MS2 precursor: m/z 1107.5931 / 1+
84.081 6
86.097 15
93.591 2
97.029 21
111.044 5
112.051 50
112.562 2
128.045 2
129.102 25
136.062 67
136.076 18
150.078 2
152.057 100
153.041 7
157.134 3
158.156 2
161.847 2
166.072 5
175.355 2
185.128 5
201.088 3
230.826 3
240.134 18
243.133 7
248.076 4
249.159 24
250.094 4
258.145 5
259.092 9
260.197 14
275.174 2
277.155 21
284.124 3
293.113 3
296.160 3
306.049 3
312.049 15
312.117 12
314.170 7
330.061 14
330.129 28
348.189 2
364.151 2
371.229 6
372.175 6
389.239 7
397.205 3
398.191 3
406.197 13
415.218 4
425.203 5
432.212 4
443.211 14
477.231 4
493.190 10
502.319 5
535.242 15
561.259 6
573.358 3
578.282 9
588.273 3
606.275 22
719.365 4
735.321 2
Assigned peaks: y2 (260.20), y3 (389.24), y4 (502.32), y5 (573.36), b2 (277.16), b3 (406.20), b4 (535.24), b5 (606.28), b6 (719.37), y3-H2O (371.23), b5-H2O (588.27), a2 (249.16), a5 (578.28), internal EAI-H2O (296.16), internal EEA-H2O (312.12), internal EAI (314.17), internal EEA (330.13), internal IEE (372.18), internal IEEA (443.21), Imm-K-NH3 (84.08), Imm-L/I (86.10), Imm-Y (136.08)
Leading candidate: YIEEAIEKL [secure]
Mods: none
Elemental formula: C51H82N10O17
Bond coverage: 6 of 8
Protein match: Glutamine synthetase (GLUL, P15104)
Organism: Homo sapiens
Residues whose order the peaks leave open: Y1-I2, K8-L9

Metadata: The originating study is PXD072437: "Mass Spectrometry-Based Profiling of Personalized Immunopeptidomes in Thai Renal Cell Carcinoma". Organism: Homo sapiens. Conditions of this sample: material: kidney tumour tissue; clinical group: renal cell carcinoma; extract: HLA class I immunopeptides (W6/32 immunoprecipitation); fraction: 4. No protease digestion was performed before the peptides were measured. The measurements were made on Q Exactive HF.